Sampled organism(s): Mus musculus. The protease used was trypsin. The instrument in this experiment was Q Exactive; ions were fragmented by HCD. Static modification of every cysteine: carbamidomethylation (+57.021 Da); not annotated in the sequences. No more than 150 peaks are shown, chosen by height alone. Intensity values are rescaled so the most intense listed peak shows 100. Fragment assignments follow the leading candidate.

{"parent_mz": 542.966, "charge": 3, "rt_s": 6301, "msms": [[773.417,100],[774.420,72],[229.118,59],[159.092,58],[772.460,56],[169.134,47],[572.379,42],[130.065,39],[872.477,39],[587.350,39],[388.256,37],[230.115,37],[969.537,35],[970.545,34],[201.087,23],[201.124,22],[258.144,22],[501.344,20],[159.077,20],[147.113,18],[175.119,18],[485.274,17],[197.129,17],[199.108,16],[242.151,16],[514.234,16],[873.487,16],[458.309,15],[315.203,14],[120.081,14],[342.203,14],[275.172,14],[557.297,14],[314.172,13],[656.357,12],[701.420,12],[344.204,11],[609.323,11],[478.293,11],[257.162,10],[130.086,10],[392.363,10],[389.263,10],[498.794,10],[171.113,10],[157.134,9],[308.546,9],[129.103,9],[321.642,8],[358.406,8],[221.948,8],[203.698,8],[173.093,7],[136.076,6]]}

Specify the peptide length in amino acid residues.
14 residues in total.

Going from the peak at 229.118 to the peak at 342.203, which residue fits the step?
They sit 113.085 apart, and that matches leucine or isoleucine (L/I) (residue mass 113.084).

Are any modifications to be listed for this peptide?
No reportable modification.

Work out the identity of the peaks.
229.118: b2, 159.092: imm W, 772.460: y7, 572.379: y5, 388.256: y3, 201.124: a2, 258.144: y2-NH3, 501.344: y4, 147.113: y1, 514.234: internal-PTWE, 342.203: b3, 275.172: y2, 314.172: internal-EAI, 701.420: y6, 257.162: y2-H2O, 130.086: y1-NH3, 389.263: y3 iso1, 129.103: y1-H2O

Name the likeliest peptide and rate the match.
VELPTWEAEAIIQK
Reliability: 0.99
Probably co-isolated: TGAIVDVPVGEELLGR (3+), giving 159.077: b2, 175.119: y1, 230.115: b3, 458.309: y4, 557.297: b6, 587.350: y5, 773.417: y7, 969.537: y9